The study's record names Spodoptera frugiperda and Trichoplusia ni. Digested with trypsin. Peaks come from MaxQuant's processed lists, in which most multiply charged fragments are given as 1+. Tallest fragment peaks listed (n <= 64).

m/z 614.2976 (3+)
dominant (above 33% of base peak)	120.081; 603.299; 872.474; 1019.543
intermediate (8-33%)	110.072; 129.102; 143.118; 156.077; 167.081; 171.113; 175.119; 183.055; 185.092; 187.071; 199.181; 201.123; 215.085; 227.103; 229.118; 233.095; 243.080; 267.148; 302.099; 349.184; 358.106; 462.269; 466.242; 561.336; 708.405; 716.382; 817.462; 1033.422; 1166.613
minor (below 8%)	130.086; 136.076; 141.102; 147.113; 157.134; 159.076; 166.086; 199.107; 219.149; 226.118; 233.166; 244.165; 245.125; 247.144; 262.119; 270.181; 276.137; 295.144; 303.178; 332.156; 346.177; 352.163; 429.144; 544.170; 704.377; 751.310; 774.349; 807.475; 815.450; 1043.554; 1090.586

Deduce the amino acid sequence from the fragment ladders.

The precursor ion (m/z 614.2976, charge 3+) has a neutral mass of 1839.871 Da.

The y ladder begins at 19.018 (water plus a proton) and is read from the C-terminus:
y1 175.119: +156.101 = R
y2 303.178: +128.059 = Q
y3 466.242: +163.064 = Y
y4 603.299: +137.057 = H
y5 716.382: +113.083 = L/I
y6 815.450: +99.068 = V
y7 872.474: +57.024 = G
y8 1019.543: +147.069 = F
y9 1166.613: +147.070 = F
The whole peptide (MH+) lies 674.27 above the last y ion, matching residues not identified by this step

Reading, N- to C-terminus: <gap 674.27>FFGVLHYQR (unresolved stretches are given as masses). Mass does not tell L from I, so L stands for either.

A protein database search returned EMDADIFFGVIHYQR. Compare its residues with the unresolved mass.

- EMDADI: calculated 674.258, observed 674.27
The peptide's calculated mass is 1839.861 Da.

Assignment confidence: probable
Identified fragments: 120.081 [imm. F], 872.474 [y7], 1019.543 [y8], 603.299 [y4], 175.119 [y1], 716.382 [y5], 302.099 [internal DAD], 358.106 [b3-H2O], 1166.613 [y9], 201.123 [internal DI-CO], 243.080 [b2-H2O], 229.118 [internal DI], 466.242 [y3], 233.095 [a2], 187.071 [internal DA], 110.072 [imm. H], 267.148 [internal FF-CO], 352.163 [internal FFG], 159.076 [internal DA-CO], 815.450 [y6], 270.181 [internal GVI], 136.076 [imm. Y], 303.178 [y2], 295.144 [internal FF], 429.144 [b4-H2O], 544.170 [b5-H2O]